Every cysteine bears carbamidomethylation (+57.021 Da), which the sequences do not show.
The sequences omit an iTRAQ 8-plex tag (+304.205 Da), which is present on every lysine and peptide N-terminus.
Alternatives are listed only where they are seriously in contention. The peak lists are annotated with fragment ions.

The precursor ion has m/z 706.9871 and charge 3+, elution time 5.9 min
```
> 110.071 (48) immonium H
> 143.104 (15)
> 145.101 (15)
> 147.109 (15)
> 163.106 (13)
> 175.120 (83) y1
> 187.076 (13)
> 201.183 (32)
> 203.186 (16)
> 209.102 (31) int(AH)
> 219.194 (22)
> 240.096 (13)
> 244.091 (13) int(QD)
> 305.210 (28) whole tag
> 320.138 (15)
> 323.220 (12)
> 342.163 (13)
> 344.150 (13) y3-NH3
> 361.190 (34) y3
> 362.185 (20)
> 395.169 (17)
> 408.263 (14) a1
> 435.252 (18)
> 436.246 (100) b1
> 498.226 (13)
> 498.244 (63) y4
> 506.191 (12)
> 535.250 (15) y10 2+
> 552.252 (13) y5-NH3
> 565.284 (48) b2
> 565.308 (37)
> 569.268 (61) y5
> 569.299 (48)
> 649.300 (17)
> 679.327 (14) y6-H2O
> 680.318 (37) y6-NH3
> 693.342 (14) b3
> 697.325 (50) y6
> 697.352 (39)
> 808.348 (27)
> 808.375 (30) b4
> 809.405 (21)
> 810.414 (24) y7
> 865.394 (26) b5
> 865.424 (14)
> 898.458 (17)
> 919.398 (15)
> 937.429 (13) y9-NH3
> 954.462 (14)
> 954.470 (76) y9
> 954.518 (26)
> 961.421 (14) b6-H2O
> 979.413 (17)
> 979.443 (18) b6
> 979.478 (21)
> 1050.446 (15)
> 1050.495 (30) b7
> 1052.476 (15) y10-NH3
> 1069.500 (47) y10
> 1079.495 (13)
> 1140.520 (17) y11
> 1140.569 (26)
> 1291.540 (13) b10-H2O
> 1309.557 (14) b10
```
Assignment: MEQDGNADGSLQAHADR (0.99)
Mods: only the fixed ones; Formula: C77[13C]7H135N28[15N]O33S; Precursor mass error: -14.5 ppm; Intensity explained: 61%; Bonds covered: 14 of 16

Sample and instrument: Derived from Arachis hypogaea. The peptides come from proteins digested with trypsin. Instrument of acquisition: TripleTOF 5600.